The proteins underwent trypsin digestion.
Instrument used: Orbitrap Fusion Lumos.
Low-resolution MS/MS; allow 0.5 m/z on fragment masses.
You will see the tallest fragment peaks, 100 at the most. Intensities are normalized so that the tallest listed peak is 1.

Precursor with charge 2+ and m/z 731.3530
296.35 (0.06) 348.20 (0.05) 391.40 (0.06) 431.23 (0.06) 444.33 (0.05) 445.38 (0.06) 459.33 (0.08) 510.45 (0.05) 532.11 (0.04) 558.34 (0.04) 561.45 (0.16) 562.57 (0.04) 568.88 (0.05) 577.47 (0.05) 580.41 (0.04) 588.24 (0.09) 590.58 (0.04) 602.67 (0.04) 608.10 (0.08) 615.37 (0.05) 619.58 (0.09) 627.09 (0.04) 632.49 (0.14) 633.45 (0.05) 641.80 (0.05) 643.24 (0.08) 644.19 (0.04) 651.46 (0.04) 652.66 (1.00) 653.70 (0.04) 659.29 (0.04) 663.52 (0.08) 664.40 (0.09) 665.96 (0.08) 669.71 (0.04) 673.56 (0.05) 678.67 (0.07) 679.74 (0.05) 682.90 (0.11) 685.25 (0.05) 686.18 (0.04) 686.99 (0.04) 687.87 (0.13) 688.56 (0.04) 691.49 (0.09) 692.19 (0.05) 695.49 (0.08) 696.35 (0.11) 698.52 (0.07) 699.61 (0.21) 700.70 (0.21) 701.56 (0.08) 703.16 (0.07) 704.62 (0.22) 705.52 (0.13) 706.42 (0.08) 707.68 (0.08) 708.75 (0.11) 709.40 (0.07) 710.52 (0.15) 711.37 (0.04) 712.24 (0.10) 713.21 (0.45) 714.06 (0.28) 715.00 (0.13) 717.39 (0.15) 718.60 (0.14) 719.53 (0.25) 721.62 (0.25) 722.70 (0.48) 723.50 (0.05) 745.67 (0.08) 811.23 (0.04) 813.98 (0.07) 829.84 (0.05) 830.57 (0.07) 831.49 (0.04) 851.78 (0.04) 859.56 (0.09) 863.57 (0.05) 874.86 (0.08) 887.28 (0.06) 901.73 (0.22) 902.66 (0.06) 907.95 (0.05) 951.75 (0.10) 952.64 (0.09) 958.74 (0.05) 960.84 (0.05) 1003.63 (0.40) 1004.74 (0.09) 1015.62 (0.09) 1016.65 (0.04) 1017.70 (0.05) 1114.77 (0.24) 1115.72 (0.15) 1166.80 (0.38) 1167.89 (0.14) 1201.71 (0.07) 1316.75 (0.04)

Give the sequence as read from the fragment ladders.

Charge 2+ and m/z 731.3530 put the neutral mass of the precursor at 1460.691 Da.

For the y series, read from the C-terminus and start from water plus a proton (19.018):
y ion 561.45: +542.43 = residues not identified by this step
y ion 632.49: +71.04 = A
y ion 745.67: +113.18 = L/I
y ion 1003.63: +257.96 = maybe E + E
y ion 1166.80: +163.17 = Y
What remains between the final y ion and the whole peptide (MH+)? 294.90 = residues not identified by this step

b ladder from the N-terminus, baseline proton = 1.007:
b ion 296.35: +295.34 = residues not identified by this step
b ion 459.33: +162.98 = Y
b ion 588.24: +128.91 = E
b ion 717.39: +129.15 = E
b ion 830.57: +113.18 = L/I
b ion 1015.62: +185.05 = possibly A + N, or G + K/Q
b ion 1114.77: +99.15 = V
b ion 1201.71: +86.94 = S
Remaining mass between the last b ion and MH+ - H2O: 241.98 = possibly E + L/I, or K/Q + N

b 1015.62 plus y 561.45 differs from the neutral mass plus two protons by 114.36 = N

Putting the steps together: [295.34]YEELANVS[241.98]. This is not a full sequence. Any L could be I.

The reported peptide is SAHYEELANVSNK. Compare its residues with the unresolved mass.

Gap 295.34 -> SAH (295.128)
Gap 241.98 -> NK (242.138)
The peptide's calculated mass is 1460.690 Da.

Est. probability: 99%
Explained peaks: 652.66 [y11^2], 722.70 [precursor-18^2], 1003.63 [y9], 1166.80 [y10], 1114.77 [b10], 561.45 [y5], 1115.72 [b10+i], 717.39 [b6], 632.49 [y6], 1167.89 [y10+i], 588.24 [b5], 1015.62 [b9], 1004.74 [y9+i], 459.33 [b4], 745.67 [y7], 830.57 [b7], 1201.71 [b11], 296.35 [b3], 633.45 [y6+i], 562.57 [y5+i], 831.49 [b7+i], 1016.65 [b9+i]